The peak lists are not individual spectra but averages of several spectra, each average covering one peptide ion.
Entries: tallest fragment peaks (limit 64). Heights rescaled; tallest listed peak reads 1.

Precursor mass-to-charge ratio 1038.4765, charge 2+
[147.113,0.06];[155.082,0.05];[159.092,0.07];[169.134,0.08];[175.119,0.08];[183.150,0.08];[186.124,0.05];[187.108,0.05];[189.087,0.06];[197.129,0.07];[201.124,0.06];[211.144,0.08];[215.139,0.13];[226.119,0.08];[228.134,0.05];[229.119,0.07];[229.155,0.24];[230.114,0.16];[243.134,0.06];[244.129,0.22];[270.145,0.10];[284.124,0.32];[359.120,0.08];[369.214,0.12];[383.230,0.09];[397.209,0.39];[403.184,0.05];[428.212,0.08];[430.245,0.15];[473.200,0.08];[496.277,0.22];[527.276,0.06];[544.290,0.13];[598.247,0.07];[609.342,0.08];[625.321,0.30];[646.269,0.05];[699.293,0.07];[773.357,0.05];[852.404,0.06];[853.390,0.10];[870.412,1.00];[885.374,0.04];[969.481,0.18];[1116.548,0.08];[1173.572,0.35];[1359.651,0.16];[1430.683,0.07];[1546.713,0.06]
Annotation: y1 +K 147.113, y3 +PW 430.245, y4 +N 544.290, y7 +GGD 773.357, y8 +P 870.412, y9 +V 969.481, y10 +F 1116.548, y11 +G 1173.572, y12 +W 1359.651, y13 +A 1430.683, b2 +TS 189.087, b4 +VD 403.184, b6 +QD 646.269, y8-H2O 852.404, y8-NH3 853.390, b3-H2O 270.145, b7-H2O 699.293, b8-H2O 885.374, int PG 155.082, int VP-CO 169.134, int SV 187.108, int VP 197.129, int DQD 359.120, immonium W 159.092
Top candidate: TSVDQDAWGFVPGGDNPWK - 99%
Molecular formula: C94H130N24O30; Calculated mass: 2074.9385 Da; Explained intensity: 49%; Bond coverage: 12 of 18; Source protein: Probable bifunctional chitinase/lysozyme (chiA, P13656); Position in protein: 436-454; Protein's organism: Escherichia coli; Order taken from the database: T1-S2, V3-D4, Q5-D6, G13-D15, P17-W18

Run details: The sample is from Escherichia coli. Fragmentation type: HCD.